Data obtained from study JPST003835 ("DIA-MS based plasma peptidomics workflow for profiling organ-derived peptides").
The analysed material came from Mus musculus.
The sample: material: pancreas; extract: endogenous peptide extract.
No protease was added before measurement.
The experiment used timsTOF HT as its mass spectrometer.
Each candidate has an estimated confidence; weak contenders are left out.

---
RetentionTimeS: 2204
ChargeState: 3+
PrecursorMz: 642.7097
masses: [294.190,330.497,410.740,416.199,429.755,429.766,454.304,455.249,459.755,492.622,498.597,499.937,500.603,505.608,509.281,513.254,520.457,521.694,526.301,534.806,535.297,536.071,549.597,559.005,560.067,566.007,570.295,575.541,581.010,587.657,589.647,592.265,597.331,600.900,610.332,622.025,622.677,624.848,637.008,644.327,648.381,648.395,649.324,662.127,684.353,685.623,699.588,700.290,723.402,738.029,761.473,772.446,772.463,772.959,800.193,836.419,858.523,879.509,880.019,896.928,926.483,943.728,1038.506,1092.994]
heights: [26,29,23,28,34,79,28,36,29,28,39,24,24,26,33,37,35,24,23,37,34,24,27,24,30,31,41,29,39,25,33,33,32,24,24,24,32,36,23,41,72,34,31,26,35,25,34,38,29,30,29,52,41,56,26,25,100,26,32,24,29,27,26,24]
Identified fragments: 858.523 is y8+ | 429.766 is y8++ | 648.381 is y6+ | 772.446 is y15++ | 534.806 is b11++ | 535.297 is y5+ | 761.473 is y7+ | 879.509 is y17++ | 526.301 is b11-NH3++
Best candidate: APTIVGKSSLNPILFRGVG
Probability: 90%
Elemental formula: C88H148N24O24
Calculated mass: 1925.1098 Da
Matched intensity: 21%
Bond coverage: 6 of 18
Observed mass: 1925.107 Da